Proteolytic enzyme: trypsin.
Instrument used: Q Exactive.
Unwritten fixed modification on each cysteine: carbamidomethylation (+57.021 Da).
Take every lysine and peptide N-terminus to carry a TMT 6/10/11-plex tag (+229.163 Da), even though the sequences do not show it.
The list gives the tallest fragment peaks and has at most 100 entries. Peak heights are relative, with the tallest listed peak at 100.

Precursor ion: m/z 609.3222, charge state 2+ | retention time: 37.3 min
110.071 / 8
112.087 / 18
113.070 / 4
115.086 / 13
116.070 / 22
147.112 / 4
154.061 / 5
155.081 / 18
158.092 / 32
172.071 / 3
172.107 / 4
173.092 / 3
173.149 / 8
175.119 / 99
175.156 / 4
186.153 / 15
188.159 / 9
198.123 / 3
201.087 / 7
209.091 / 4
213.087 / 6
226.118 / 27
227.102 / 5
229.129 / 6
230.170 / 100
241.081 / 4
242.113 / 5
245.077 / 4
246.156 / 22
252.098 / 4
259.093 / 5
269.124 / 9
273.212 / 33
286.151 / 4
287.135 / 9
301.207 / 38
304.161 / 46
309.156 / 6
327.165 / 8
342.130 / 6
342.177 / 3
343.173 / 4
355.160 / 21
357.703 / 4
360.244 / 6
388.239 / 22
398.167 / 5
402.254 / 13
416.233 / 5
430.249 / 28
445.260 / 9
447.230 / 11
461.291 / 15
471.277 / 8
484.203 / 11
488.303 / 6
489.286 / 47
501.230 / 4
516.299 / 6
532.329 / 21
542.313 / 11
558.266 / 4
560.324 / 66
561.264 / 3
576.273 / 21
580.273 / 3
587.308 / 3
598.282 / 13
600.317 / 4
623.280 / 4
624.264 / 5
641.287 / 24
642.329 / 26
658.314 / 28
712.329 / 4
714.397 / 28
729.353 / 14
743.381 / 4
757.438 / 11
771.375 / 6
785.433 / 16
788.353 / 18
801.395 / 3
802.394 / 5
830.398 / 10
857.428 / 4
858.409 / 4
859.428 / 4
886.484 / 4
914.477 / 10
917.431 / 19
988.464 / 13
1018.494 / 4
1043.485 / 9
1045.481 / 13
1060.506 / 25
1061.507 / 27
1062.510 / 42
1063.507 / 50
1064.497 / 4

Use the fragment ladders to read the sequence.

Precursor m/z 609.3222 at 2+ works out to 1216.630 Da neutral mass.

With water plus a proton (19.018) as the starting point, the y ladder from the C-terminus reads:
y1 175.119: +156.101 = R
y2 304.161: +129.042 = E
y? 561.264: +257.103 = a gap (could be A + W, or C(+57.02) + P, or E + Q, in either order)
y? 658.314: +97.050 = P
y? 729.353: +71.039 = A
y? 830.398: +101.045 = T
y? 917.431: +87.033 = S
From the end of the y ladder to the whole peptide (MH+): 300.21 = A with the terminal +229.16

b ladder from the N-terminus, baseline proton = 1.007:
b1 301.207: +300.200 = A with the terminal +229.16
b2 388.239: +87.032 = S
b3 489.286: +101.047 = T
b4 560.324: +71.038 = A
b6 714.397: +154.073 = a gap (could be G + P, in either order)
b7 785.433: +71.036 = A
b8 914.477: +129.044 = E
Spacing between the final b ion and MH+ minus water: 285.15 = a gap (could be E + R, or V + W, in either order)

The complement of y 561.264 lies 57.02 from b 714.397: G

Match: ASTAPGAEER, calculated mass 1216.625 Da.

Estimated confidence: 0.99
Matched peaks: intact tag = 230.170, y1 = 175.119, b4 = 560.324, b3 = 489.286, y2 = 304.161, b1 = 301.207, a1 = 273.212, y1-NH3 = 158.092, y6 = 658.314, b6 = 714.397, int APG = 226.118, y6-NH3 = 641.287, b2 = 388.239, a4 = 532.329, int PGAE = 355.160, y9 = 917.431, int PG = 155.081, immonium R-NH3 = 112.087, b7 = 785.433, a3 = 461.291, y7 = 729.353, a7 = 757.438, b4-H2O = 542.313, int PGAEE = 484.203, b8 = 914.477, y8 = 830.398, y2-NH3 = 287.135, b3-H2O = 471.277, int TAPG = 327.165, int AE = 201.087, a2 = 360.244, int EE = 259.093, int EE-H2O = 241.081, y7-NH3 = 712.329, y2-H2O = 286.151, p-H2O^2 = 600.317, a8 = 886.484, int TA = 173.092, y5 = 561.264